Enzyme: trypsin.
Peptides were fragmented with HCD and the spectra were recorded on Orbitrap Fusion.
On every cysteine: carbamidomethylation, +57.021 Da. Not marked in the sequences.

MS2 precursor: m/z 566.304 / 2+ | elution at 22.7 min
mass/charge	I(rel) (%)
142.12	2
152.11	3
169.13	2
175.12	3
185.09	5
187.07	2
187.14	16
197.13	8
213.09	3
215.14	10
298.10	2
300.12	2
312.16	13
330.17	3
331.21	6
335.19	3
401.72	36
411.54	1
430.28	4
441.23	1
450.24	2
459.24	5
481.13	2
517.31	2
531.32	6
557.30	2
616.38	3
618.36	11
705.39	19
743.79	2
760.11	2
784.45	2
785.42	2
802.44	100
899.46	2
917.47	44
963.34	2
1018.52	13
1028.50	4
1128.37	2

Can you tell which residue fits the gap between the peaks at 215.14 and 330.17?
The match is aspartate (D): gap 115.03, residue mass 115.03.

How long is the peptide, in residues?
11 residues long.

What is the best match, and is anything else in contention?
LTDPSSTVGVR (0.99)

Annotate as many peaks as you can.
802.44 y8, 917.47 y9, 401.72 y8²⁺, 705.39 y7, 187.14 a2, 1018.52 y10, 312.16 b3-H2O, 618.36 y6, 215.14 b2, 197.13 b2-H2O, 531.32 y5, 331.21 y3, 459.24 y9²⁺, 185.09 PS internal, 430.28 y4, 330.17 b3, 213.09 DP internal, 175.12 y1, 899.46 y9-H2O, 557.30 prec-H2O²⁺, 450.24 y9-H2O²⁺, 785.42 y8-NH3, 300.12 DPS internal